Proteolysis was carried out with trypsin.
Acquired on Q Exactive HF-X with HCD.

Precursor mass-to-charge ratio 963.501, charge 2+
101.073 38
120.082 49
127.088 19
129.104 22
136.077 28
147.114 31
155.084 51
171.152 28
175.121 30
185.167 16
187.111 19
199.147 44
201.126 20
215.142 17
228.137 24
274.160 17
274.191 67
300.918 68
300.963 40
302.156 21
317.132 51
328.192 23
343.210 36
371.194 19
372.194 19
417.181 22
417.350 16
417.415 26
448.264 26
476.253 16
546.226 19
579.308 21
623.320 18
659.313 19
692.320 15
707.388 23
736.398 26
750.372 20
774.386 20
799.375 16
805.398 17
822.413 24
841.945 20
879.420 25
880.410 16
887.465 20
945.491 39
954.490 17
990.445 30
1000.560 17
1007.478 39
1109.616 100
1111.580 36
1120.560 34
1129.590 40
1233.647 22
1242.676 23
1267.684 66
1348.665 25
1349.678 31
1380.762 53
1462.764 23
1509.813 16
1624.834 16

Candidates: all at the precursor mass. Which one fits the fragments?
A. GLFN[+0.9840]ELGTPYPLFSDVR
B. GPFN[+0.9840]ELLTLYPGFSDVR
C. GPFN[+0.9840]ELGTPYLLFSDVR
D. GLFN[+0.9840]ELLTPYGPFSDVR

C. A count of matched b and y ions gives 5 for A, 13 for B, 15 for C and 4 for D.

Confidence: 99%
Matched peaks: 1109.616 (y9) | 274.191 (y2) | 1267.684 (y11) | 1380.762 (y12) | 155.084 (b2) | 120.082 (imm. F) | 175.121 (y1) | 136.077 (imm. Y) | 736.398 (y6) | 417.181 (b4) | 302.156 (b3) | 659.313 (b6) | 546.226 (b5) | 372.194 (y3-NH3) | 127.088 (a2) | 623.320 (y5) | 274.160 (a3) | 954.490 (p-H2O++) | 1509.813 (y13) | 1624.834 (y14) | 476.253 (y4) | 799.375 (b8-H2O)